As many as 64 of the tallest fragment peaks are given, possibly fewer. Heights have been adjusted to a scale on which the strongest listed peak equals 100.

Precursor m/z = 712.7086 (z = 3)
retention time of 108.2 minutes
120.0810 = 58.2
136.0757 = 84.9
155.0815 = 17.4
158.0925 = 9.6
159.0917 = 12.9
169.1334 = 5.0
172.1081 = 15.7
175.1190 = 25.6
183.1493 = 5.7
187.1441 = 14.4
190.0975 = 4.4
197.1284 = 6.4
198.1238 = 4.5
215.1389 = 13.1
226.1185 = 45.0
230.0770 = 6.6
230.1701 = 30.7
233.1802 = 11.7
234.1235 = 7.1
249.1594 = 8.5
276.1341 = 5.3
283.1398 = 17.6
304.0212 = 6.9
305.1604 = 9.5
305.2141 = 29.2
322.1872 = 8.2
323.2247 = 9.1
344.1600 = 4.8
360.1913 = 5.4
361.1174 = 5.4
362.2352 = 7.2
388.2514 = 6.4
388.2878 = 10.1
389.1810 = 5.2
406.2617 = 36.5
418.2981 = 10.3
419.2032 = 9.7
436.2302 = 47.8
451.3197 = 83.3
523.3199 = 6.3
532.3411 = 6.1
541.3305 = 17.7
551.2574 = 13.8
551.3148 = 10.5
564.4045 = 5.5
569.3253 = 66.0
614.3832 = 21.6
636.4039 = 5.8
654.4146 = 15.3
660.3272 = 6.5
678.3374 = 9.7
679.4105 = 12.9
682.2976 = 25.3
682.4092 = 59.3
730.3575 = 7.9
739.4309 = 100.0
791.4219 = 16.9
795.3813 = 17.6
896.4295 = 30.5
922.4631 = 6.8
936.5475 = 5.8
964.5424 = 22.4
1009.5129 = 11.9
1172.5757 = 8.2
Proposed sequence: [TMTpro]-TYLGPQYLTLMDNFR (99%)
Modifications: a TMTpro tag on the N-terminus; Chemical formula: C92[13C]7H151N21[15N]2O27S; Monoisotopic mass: 2135.1046 Da; Intensity explained: 71%; Bonds covered: 13 of 14; Protein match: Inhibitor of carbonic anhydrase (Inhca, A0ABK0LXQ3); Protein's organism: Rattus norvegicus; Observed mass: 2135.104 Da
Assignments:
ion	m/z
imm(F)	120.0810
imm(Y)	136.0757
int(GP)	155.0815
y1-NH3	158.0925
y1	175.1190
int(LT-CO)	187.1441
int(LT-H2O)	197.1284
int(PQ-CO)	198.1238
int(LT)	215.1389
int(PQ)	226.1185
int(DN)	230.0770
y4++	276.1341
int(GPQ)	283.1398
y2-NH3	305.1604
intact tag	305.2141
y2	322.1872
int(MDN)	361.1174
int(PQY)	389.1810
b1	406.2617
y3-NH3	419.2032
y3	436.2302
a2	541.3305
y4	551.2574
b2-H2O	551.3148
b2	569.3253
a3	654.4146
y5	682.2976
b3	682.4092
b4	739.4309
y6	795.3813
y7	896.4295
a6	936.5475
b6	964.5424
y8	1009.5129
y9	1172.5757

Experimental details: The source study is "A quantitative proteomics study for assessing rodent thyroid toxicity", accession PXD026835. The specimen is from Rattus norvegicus. Sample details: strain: Wistar (RjHan:WI), male; material: liver; fraction: 1. Peptides were produced with trypsin as the protease. Instrument and fragmentation method: Q Exactive HF, HCD.